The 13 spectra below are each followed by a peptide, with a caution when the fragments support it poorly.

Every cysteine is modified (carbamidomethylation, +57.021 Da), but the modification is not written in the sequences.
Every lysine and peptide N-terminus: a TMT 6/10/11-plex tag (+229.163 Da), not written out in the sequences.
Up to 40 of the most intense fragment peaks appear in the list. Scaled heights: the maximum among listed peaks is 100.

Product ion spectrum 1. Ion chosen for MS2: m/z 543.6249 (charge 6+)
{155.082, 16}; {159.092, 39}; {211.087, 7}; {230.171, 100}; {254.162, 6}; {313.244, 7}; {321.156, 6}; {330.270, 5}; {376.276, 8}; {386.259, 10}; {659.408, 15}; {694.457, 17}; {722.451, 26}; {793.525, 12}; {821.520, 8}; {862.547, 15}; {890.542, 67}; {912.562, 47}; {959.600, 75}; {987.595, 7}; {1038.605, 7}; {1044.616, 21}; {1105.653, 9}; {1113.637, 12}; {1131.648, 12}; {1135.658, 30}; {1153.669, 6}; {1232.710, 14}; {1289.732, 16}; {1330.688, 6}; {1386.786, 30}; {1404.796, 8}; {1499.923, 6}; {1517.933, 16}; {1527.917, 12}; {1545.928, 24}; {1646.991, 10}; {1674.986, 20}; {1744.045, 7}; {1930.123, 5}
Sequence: RPAPAVS(ph)PGSWKPGPPGS(ph)PRPWK
How sure: strong
Alternatives: RPAPAVSPGS(ph)WKPGPPGS(ph)PRPWK [very weak]
Explained intensity: 70%
Backbone bonds with an ion: 6 of 22
Peak assignments for the first candidate: internal PG at 155.08, immonium W at 159.09, whole tag at 230.17, internal PR at 254.16, y1 at 376.28, y3 at 659.41, a5 at 694.46, b5 at 722.45, a6 at 793.53, b6 at 821.52, b7-H3PO4 at 890.54, y5 at 912.56, b8-H3PO4 at 987.60, y7-H3PO4 at 1038.61, b9-H3PO4 at 1044.62, b10-H3PO4 at 1131.65, y8-H3PO4 at 1135.66, y9-H3PO4 at 1232.71, y10-H3PO4 at 1289.73, y9 at 1330.69, y11-H3PO4 at 1386.79, b12-H3PO4 at 1674.99, y12-H3PO4 at 1744.05, y13-H3PO4 at 1930.12

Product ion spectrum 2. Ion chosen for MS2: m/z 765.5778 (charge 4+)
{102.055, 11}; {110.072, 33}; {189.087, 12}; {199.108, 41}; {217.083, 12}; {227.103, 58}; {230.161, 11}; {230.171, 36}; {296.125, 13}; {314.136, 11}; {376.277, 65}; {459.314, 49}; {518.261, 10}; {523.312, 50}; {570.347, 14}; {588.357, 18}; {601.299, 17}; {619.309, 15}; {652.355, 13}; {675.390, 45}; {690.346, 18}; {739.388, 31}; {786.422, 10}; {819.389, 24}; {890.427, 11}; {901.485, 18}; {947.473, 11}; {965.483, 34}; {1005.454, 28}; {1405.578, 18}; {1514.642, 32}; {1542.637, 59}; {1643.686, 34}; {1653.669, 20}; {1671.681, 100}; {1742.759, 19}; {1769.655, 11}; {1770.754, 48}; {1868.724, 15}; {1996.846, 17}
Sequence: CQTAEADS(ph)ESDHEVPEPESEM(ox)K
How sure: weak
Alternatives: CQTAEADSES(ph)DHEVPEPESEM(ox)K [weak]
Peak assignments for the first candidate: immonium E at 102.06, immonium H at 110.07, internal ES-CO at 189.09, internal PE-CO at 199.11, internal ES at 217.08, internal PE at 227.10, whole tag at 230.17, internal PES-H2O at 296.13, internal PES at 314.14, y1 at 376.28, y2-CH4SO at 459.31, b2 at 518.26, y2 at 523.31, y3-CH4SO at 588.36, b3-H2O at 601.30, b3 at 619.31, y3 at 652.36, y4-CH4SO at 675.39, b4 at 690.35, y4 at 739.39, b5 at 819.39, b6 at 890.43, y6-CH4SO at 901.49, y6-H2O at 947.47, y6 at 965.48, b7 at 1005.45, b11-H3PO4 at 1405.58, b12-H3PO4 at 1542.64, b13-H3PO4 at 1671.68, b13 at 1769.66, b14-H3PO4 at 1770.75, b14 at 1868.72, b16-H3PO4 at 1996.85

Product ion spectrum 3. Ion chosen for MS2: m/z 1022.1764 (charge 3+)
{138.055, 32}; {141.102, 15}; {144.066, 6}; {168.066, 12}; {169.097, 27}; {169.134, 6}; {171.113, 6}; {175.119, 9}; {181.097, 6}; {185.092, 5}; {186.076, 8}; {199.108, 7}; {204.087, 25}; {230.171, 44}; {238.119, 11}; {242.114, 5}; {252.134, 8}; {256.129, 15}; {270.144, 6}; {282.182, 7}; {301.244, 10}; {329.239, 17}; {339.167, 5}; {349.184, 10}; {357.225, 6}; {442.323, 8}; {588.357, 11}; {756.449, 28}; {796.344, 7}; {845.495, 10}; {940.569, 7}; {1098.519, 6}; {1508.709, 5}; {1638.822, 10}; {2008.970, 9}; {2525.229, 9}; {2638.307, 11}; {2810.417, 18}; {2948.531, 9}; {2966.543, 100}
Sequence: VLSSAASLPGSELPSSRPEGSQGGELS(ph)R
How sure: moderate
Alternatives: VLSSAASLPGSELPSSRPEGS(ph)QGGELSR [very weak]
Peak assignments for the first candidate: y1 at 175.12, whole tag at 230.17, a1 at 301.24, b1 at 329.24, y3-H3PO4 at 357.23, b2 at 442.32, b7 at 845.50, b8-H2O at 940.57, y11-H3PO4 at 1098.52, y16-H3PO4 at 1638.82, y20-H3PO4 at 2008.97, y26-H3PO4 at 2525.23, y27-H3PO4 at 2638.31

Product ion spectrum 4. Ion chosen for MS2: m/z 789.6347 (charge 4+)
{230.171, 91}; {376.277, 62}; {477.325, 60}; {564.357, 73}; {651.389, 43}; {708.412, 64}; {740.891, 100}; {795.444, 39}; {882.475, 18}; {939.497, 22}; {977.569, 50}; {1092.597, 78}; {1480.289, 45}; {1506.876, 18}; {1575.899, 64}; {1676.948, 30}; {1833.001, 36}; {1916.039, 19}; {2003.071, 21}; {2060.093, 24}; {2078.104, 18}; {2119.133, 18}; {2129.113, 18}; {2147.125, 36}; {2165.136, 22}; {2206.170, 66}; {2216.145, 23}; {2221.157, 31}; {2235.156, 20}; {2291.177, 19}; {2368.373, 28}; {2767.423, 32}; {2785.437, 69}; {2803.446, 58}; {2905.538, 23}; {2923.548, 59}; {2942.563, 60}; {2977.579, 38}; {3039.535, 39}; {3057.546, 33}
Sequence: TSSKDDKGS(ph)TS(ph)STSGSSGSSTK
How sure: very weak
Alternatives: TSSKDDKGSTS(ph)S(ph)TSGSSGSSTK [very weak]; TSSKDDKGS(ph)TSS(ph)TSGSSGSSTK [very weak]; TSSKDDKGSTS(ph)STS(ph)GSSGSSTK [very weak]
Peak assignments for the first candidate: whole tag at 230.17, y1 at 376.28, y2 at 477.33, y3 at 564.36, y4 at 651.39, y5 at 708.41, y6 at 795.44, y7 at 882.48, y8 at 939.50, b5 at 977.57, b6 at 1092.60, b8 at 1506.88, b9-H3PO4 at 1575.90, b10-H3PO4 at 1676.95

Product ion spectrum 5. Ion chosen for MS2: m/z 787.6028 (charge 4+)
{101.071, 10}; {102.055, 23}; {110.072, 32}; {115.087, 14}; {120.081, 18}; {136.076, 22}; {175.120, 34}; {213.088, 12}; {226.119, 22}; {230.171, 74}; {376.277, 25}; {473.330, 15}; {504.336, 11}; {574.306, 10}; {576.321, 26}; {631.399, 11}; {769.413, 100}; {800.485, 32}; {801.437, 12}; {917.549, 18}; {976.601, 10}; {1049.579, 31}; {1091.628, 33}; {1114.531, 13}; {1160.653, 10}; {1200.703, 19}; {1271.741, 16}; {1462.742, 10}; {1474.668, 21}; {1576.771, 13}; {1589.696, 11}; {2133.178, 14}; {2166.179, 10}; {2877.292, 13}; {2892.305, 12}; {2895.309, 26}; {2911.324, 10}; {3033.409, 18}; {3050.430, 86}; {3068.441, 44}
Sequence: QKFNDS(ph)EGDDTEETEDYRQFR
How sure: weak
Alternatives: QKFNDSEGDDT(ph)EETEDYRQFR [very weak]
Peak assignments for the first candidate: immonium Q at 101.07, immonium E at 102.06, immonium F at 120.08, immonium Y at 136.08, y1 at 175.12, whole tag at 230.17, y5 at 769.41, b4 at 976.60, b5 at 1091.63, y8 at 1114.53, b6-H3PO4 at 1160.65, b10-H3PO4 at 1576.77

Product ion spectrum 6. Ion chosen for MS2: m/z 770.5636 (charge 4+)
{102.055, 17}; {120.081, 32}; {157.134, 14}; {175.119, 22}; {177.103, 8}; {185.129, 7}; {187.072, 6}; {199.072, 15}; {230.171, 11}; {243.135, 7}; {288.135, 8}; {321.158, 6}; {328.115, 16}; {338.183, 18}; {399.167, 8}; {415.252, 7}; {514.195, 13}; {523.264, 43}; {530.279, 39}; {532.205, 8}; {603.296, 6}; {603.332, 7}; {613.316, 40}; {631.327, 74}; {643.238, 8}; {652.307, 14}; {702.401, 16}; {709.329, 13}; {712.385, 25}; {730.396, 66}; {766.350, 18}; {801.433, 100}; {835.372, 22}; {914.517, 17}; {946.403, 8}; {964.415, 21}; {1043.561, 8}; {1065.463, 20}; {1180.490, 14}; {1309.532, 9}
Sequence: GQDTVAIEGFT(ph)DEEDTES(ph)GGEGQYR
How sure: very strong
Explained intensity: 88%
Backbone bonds with an ion: 13 of 24
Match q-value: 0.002
Peak assignments: immonium E at 102.06, immonium F at 120.08, internal AI-CO at 157.13, y1 at 175.12, internal AI at 185.13, internal EG at 187.07, whole tag at 230.17, internal IE at 243.14, y2-NH3 at 321.16, y2 at 338.18, b2 at 415.25, y4 at 523.26, b3 at 530.28, a4 at 603.33, b4-H2O at 613.32, b4 at 631.33, y5 at 652.31, a5 at 702.40, y6 at 709.33, b5-H2O at 712.39, b5 at 730.40, y7 at 766.35, b6 at 801.43, y8-H3PO4 at 835.37, b7 at 914.52, y9-H3PO4 at 964.42, b8 at 1043.56, y10-H3PO4 at 1065.46, y11-H3PO4 at 1180.49, y12-H3PO4 at 1309.53

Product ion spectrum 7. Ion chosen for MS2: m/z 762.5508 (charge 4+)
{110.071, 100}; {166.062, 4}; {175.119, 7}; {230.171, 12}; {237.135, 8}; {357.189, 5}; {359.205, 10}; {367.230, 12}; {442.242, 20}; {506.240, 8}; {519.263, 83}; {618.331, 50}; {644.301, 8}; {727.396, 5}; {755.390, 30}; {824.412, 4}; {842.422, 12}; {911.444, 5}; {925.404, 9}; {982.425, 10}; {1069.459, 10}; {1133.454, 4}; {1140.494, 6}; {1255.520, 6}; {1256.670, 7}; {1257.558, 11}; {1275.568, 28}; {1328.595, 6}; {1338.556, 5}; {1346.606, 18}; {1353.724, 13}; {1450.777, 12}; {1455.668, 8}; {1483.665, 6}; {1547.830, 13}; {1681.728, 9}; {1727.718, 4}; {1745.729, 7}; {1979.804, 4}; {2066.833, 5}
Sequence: SSDVHSSGSSDAHM(ox)DASGPSDS(ph)DM(ox)PSR
How sure: weak
Alternatives: SSDVHSSGSSDAHM(ox)DASGPS(ph)DSDM(ox)PSR [very weak]; SSDVHSSGSSDAHM(ox)DAS(ph)GPSDSDM(ox)PSR [very weak]
Peak assignments for the first candidate: immonium H at 110.07, y1 at 175.12, whole tag at 230.17, internal VH at 237.14, y3 at 359.21, y4-CH4SO at 442.24, y4 at 506.24, b3 at 519.26, b4 at 618.33, a5 at 727.40, b5 at 755.39, b6-H2O at 824.41, b6 at 842.42, b7-H2O at 911.44, y11-H3PO4 at 1133.45, b11-H2O at 1257.56, b11 at 1275.57, b12-H2O at 1328.60, b12 at 1346.61, a13 at 1455.67, b13 at 1483.67, b15-CH4SO at 1681.73, b15-H2O at 1727.72, b15 at 1745.73

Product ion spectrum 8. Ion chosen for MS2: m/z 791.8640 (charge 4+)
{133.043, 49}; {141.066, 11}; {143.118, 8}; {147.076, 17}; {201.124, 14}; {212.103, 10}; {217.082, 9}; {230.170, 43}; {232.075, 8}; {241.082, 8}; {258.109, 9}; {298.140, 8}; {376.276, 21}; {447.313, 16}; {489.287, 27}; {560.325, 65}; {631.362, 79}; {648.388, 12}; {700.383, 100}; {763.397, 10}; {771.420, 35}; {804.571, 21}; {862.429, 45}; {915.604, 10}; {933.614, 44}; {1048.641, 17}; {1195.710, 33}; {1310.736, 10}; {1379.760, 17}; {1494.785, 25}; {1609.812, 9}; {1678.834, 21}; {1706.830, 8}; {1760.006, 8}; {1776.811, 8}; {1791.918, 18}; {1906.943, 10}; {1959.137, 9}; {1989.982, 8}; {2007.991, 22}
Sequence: TSAAACAVTDLS(ph)DDS(ph)DFDEKAK
How sure: moderate
Alternatives: TSAAACAVT(ph)DLSDDS(ph)DFDEKAK [very weak]
Peak assignments for the first candidate: immonium C(cam) at 133.04, internal VT at 201.12, internal TD at 217.08, whole tag at 230.17, internal AC at 232.08, y1 at 376.28, y2 at 447.31, b3 at 489.29, b4 at 560.33, b5 at 631.36, y3 at 804.57, b7 at 862.43, y4-H2O at 915.60, y4 at 933.61, y5 at 1048.64, y6 at 1195.71, y7 at 1310.74, y8-H3PO4 at 1379.76, y9-H3PO4 at 1494.79, y10-H3PO4 at 1609.81, y11-H3PO4 at 1776.81

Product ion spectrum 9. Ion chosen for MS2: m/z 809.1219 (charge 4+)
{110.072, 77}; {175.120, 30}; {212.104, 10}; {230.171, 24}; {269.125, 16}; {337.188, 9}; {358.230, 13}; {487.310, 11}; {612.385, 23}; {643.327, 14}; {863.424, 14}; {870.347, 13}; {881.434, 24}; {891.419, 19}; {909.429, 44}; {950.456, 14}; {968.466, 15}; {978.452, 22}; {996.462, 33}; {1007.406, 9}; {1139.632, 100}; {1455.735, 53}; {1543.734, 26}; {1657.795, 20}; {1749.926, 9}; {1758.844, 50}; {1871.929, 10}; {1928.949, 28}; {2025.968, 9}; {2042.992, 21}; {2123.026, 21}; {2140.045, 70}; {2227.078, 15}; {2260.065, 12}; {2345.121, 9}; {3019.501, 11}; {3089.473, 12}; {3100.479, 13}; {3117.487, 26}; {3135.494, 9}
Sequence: QS(ph)SEEHSPNGLTSDNSDGQGERPLNLR
How sure: weak
Alternatives: QSS(ph)EEHSPNGLTSDNSDGQGERPLNLR [very weak]
Peak assignments for the first candidate: immonium H at 110.07, y1 at 175.12, internal PN at 212.10, whole tag at 230.17, internal PNG at 269.13, b1 at 358.23, y5 at 612.39, b4-H3PO4 at 643.33, b5 at 870.35, b6-H3PO4 at 909.43, b7-H3PO4 at 996.46, b6 at 1007.41, y10 at 1139.63, y13 at 1455.74, y15 at 1657.80, y16 at 1758.84, y17 at 1871.93, y18 at 1928.95, y19-NH3 at 2025.97, y19 at 2042.99, y20-NH3 at 2123.03, y20 at 2140.05, y21 at 2227.08

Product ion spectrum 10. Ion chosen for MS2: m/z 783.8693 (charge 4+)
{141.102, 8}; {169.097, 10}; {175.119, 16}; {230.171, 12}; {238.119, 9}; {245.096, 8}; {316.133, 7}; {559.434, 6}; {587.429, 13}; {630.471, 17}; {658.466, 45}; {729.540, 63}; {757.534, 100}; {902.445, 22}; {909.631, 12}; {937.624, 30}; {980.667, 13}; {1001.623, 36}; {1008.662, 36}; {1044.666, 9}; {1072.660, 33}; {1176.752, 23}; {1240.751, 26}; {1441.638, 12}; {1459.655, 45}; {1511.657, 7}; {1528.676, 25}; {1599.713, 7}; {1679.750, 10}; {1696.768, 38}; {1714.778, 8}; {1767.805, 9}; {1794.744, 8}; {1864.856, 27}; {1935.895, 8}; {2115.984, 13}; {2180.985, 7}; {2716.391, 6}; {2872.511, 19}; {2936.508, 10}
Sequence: KAVPM(ox)APAPAS(ph)PGSSNDSSARS(ph)QER
How sure: very weak
Alternatives: KAVPM(ox)APAPAS(ph)PGSSNDS(ph)SARSQER [very weak]; KAVPM(ox)APAPAS(ph)PGSSNDSS(ph)ARSQER [very weak]
Peak assignments for the first candidate: internal AP-CO at 141.10, internal AP at 169.10, y1 at 175.12, whole tag at 230.17, internal PM(ox) at 245.10, internal PM(ox)A at 316.13, a1 at 559.43, b1 at 587.43, a2 at 630.47, b2 at 658.47, a3 at 729.54, b3 at 757.53, y8-H3PO4 at 902.45, b5-CH4SO at 937.62, b5 at 1001.62, b6-CH4SO at 1008.66, a6 at 1044.67, b6 at 1072.66, b8-CH4SO at 1176.75, b8 at 1240.75, y14-H3PO4 at 1459.66, y17-H3PO4 at 1794.74

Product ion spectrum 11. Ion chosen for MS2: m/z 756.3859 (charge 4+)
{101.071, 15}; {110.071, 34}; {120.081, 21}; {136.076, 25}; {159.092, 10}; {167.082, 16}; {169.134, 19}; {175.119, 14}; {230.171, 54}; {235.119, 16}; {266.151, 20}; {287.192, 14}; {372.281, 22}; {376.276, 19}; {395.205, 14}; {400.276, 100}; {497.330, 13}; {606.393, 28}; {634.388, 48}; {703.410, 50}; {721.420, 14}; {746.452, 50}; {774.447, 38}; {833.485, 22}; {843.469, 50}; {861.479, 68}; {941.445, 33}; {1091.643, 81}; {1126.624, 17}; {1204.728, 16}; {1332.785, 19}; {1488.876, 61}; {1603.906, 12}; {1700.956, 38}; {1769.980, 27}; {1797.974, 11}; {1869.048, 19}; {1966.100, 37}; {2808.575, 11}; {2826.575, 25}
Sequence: GIPHSAS(ph)PVS(ph)PDGVQIPLKEYGR
How sure: very strong
Explained intensity: 76%
Backbone bonds with an ion: 13 of 22
Peak assignments: immonium Q at 101.07, immonium H at 110.07, immonium Y at 136.08, y1 at 175.12, whole tag at 230.17, internal PH at 235.12, b1 at 287.19, a2 at 372.28, y3 at 395.21, b2 at 400.28, b3 at 497.33, a4 at 606.39, b4 at 634.39, b5-H2O at 703.41, b5 at 721.42, b6-H2O at 774.45, b7-H3PO4 at 861.48, b7-H2O at 941.45, y7 at 1091.64, y8 at 1204.73, y9 at 1332.79, y11 at 1488.88, y12 at 1603.91, y13 at 1700.96, y14-H3PO4 at 1769.98, y15-H3PO4 at 1869.05, y16-H3PO4 at 1966.10

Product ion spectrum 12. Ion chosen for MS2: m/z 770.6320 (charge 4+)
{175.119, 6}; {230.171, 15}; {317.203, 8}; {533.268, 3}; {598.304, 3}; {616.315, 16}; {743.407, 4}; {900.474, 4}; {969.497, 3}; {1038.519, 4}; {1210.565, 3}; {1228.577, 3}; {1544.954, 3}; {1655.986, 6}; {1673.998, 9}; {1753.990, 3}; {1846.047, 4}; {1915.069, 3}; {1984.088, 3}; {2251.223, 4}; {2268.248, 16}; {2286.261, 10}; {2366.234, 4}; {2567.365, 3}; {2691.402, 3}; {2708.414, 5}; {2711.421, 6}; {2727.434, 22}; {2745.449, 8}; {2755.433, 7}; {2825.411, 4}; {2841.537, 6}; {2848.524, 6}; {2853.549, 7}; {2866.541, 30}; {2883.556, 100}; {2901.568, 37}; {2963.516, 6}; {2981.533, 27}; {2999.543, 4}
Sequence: SPSDAGRS(ph)S(ph)GDESKKPLPSSSR
How sure: strong
Explained intensity: 22%
Backbone bonds with an ion: 9 of 21
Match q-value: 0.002
Peak assignments: y1 at 175.12, whole tag at 230.17, b1 at 317.20, y5 at 533.27, b4-H2O at 598.30, b4 at 616.32, y7 at 743.41, b7 at 900.47, b8-H3PO4 at 969.50, y10 at 1544.95, y11-H2O at 1655.99, y11 at 1674.00, y13 at 1846.05, y14-H3PO4 at 1915.07, y18-H3PO4 at 2366.23

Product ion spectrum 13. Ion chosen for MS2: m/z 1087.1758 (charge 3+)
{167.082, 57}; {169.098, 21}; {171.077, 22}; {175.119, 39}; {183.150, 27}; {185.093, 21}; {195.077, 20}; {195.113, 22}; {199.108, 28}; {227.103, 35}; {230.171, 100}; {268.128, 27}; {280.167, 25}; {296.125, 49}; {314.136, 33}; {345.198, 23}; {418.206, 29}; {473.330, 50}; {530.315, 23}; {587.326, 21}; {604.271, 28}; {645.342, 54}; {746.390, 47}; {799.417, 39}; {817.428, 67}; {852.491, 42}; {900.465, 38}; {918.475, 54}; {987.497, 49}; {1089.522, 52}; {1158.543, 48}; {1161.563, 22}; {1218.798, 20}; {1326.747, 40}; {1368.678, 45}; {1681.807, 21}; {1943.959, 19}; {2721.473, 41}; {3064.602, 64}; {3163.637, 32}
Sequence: NSVDTATSSSLSTPSEPLS(ph)PTSSLGEERN
How sure: strong
Explained intensity: 63%
Backbone bonds with an ion: 8 of 28
Peak assignments: internal PS-H2O at 167.08, internal PS at 185.09, internal TP at 199.11, internal EP at 227.10, whole tag at 230.17, internal PSE-H2O at 296.13, internal PSE at 314.14, y3 at 418.21, b3 at 530.32, y5 at 604.27, b4 at 645.34, b5 at 746.39, b6-H2O at 799.42, b6 at 817.43, b7-H2O at 900.47, b7 at 918.48, b8-H2O at 987.50, y10 at 1089.52, y11-H3PO4 at 1158.54, b10-H2O at 1161.56, y13-H3PO4 at 1368.68, y16-H3PO4 at 1681.81

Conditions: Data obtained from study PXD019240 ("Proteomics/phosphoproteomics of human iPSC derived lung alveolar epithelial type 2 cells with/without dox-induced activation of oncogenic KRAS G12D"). The sample under study is from Homo sapiens. Proteins were digested with trypsin. Acquisition instrument: Q Exactive HF-X. Charge deconvolution was applied to those fragments whose charge was readable.